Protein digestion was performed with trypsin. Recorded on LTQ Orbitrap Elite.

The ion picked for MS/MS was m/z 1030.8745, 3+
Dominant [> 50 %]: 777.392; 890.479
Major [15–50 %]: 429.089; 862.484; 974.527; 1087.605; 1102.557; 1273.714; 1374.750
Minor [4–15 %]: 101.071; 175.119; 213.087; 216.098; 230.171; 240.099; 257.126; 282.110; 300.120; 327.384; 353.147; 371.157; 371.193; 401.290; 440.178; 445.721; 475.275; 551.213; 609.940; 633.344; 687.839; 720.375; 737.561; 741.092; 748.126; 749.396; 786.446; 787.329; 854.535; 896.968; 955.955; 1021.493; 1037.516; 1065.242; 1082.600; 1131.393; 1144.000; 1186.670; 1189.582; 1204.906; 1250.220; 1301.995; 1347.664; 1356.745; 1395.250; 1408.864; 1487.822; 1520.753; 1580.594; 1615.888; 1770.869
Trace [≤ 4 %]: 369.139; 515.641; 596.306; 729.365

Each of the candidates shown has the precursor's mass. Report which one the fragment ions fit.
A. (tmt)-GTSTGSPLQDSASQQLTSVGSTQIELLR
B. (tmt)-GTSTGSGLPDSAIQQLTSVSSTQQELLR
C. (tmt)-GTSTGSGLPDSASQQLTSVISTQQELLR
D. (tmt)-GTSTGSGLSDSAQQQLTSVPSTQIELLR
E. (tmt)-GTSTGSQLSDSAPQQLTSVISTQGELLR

The answer is C. b and y ions that find a matching peak: 5 for A, 11 for B, 18 for C, 7 for D and 5 for E.

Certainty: 0.99
Interpreted peaks:
- b8, 890.479
- b7, 777.392
- y11, 1273.714
- a8, 862.484
- y8, 974.527
- y9, 1087.605
- y12, 1374.750
- b10, 1102.557
- y1, 175.119
- y13, 1487.822
- PD internal, 213.087
- y10, 1186.670
- b6, 720.375
- PDS-H2O internal, 282.110
- PDSA internal, 371.157
- PDS internal, 300.120
- b11, 1189.582
- y14, 1615.888
- y12-H2O, 1356.745
- Imm-Q, 101.071
- y6, 786.446
- y3, 401.290
- QEL internal, 371.193
- b3, 475.275
- SQ internal, 216.098
- b5, 633.344
- b13, 1347.664
- intact tag, 230.171
- a7, 749.396
- QQ internal, 257.126